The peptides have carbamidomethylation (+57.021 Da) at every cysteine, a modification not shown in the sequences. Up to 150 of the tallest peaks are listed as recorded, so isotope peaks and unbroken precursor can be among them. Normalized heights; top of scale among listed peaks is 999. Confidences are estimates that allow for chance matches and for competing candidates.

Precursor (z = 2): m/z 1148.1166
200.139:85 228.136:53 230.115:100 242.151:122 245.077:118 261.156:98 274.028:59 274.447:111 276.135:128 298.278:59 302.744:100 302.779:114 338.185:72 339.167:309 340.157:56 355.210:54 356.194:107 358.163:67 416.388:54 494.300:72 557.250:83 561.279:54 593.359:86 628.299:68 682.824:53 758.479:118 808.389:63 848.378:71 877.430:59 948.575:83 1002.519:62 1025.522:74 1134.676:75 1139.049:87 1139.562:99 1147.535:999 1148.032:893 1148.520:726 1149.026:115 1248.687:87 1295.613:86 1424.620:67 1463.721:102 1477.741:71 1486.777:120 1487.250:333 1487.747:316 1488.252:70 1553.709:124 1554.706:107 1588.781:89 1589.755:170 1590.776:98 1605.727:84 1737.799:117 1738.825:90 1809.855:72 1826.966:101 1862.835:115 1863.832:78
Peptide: QVQLDTNTFNSVIEIVSFLK
Estimated confidence: 0.90
Mods: none | Theoretical neutral mass: 2294.2158 Da | Precursor mass error: +1.2 ppm | Explained intensity: 15% | Cleavages seen: 8 of 19 | From protein: Small ribosomal subunit protein mS39 (Ptcd3, A1Z9A8) | Location: 256-275 | Protein's organism: Drosophila melanogaster | Measured neutral mass: 2294.219 Da | Stretches of unproven order: Q1-V2, D5-N10, S11-V12, I13-E14, S17-K20
Labelled peaks:
a2	200.139
b2	228.136
b3-H2O	338.185
b3-NH3	339.167
b3	356.194
y4	494.300
y5	593.359
y8	948.575
y10	1134.676
b14	1589.755
y16	1826.966

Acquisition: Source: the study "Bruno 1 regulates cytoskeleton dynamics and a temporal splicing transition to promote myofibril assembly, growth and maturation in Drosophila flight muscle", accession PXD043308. Sample origin: Drosophila melanogaster. The sample: material: flight muscle. Protease for the digest: trypsin. Spectra were recorded on Q Exactive HF using HCD fragmentation.